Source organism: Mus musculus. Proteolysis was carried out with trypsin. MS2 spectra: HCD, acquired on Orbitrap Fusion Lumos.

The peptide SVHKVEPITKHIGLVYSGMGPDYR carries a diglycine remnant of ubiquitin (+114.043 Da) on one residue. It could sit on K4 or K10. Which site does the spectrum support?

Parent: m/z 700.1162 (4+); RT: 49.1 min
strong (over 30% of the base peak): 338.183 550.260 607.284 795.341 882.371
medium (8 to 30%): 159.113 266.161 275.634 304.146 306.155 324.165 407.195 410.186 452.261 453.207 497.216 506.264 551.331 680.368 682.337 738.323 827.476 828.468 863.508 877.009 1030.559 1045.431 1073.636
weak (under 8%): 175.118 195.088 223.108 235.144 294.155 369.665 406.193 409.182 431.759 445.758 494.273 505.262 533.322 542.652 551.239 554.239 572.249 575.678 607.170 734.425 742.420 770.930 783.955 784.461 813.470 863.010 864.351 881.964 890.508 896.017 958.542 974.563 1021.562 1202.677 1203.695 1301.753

Modification at K10 explains b4 at 452.261, b5 at 551.331 and b6 at 680.368; modification at K4 does not. The peptide is SVHKVEPITK(gg)HIGLVYSGMGPDYR; the site is K10.

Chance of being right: 99%
Peak assignments:
159.113: a2
175.118: y1
266.161: internal HK
275.634: y4++
304.146: y5++
306.155: b3-H2O
324.165: b3
338.183: y2
369.665: y6++
445.758: b8++
452.261: b4
453.207: y3
494.273: internal HKVE
533.322: b5-H2O
550.260: y4
551.331: b5
607.284: y5
680.368: b6
738.323: y6
742.420: b12++
770.930: b13++
795.341: y7
827.476: b14++
877.009: b15++
882.371: y8
890.508: b8
958.542: b16++
1021.562: b18-H2O++
1030.559: b18++
1045.431: y9